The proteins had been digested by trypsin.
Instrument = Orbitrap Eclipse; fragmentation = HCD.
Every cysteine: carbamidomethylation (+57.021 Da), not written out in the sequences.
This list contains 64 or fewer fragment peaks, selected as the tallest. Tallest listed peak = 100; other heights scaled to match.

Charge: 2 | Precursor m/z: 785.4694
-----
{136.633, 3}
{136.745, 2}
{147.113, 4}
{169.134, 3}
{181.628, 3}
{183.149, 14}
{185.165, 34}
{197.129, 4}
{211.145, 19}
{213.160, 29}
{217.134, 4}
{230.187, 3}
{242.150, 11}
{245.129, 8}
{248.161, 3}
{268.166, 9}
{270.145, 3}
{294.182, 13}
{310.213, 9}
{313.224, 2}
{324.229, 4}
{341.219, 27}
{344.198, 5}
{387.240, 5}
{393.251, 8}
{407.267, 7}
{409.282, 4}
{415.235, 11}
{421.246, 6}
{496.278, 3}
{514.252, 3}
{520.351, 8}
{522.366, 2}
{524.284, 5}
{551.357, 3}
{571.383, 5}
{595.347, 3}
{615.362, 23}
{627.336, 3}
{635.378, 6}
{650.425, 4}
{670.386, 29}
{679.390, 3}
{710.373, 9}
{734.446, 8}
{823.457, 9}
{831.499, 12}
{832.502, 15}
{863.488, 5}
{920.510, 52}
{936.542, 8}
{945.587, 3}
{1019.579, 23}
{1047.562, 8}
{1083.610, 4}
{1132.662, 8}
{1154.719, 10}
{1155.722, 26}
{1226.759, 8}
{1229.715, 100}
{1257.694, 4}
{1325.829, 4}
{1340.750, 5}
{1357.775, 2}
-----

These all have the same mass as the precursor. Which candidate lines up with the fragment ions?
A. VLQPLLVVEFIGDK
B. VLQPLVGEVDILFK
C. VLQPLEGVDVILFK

B: VLQPLVGEVDILFK.

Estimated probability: 0.99
Annotation: 147.113 [y1], 294.182 [y2], 407.267 [y3], 520.351 [y4], 635.378 [y5], 734.446 [y6], 863.488 [y7], 920.510 [y8], 1019.579 [y9], 1132.662 [y10], 1229.715 [y11], 615.362 [y11 2+], 1357.775 [y12], 679.390 [y12 2+], 213.160 [b2], 341.219 [b3], 551.357 [b5], 650.425 [b6], 1340.750 [y12-NH3], 670.386 [y12-H2O 2+], 421.246 [b4-NH3], 185.165 [a2], 313.224 [a3], 183.149 [int PL-CO], 211.145 [int PL], 242.150 [int LQ], 310.213 [int PLV], 496.278 [int PLVGE], 595.347 [int PLVGEV]
Another precursor seems to contribute: FPVAPLIPYPLITK, 2+, precursor 784.98. Ions: 245.129 [b2], 248.161 [y2], 344.198 [b3], 415.235 [b4], 571.383 [y5], 831.499 [y7], 1154.719 [y10]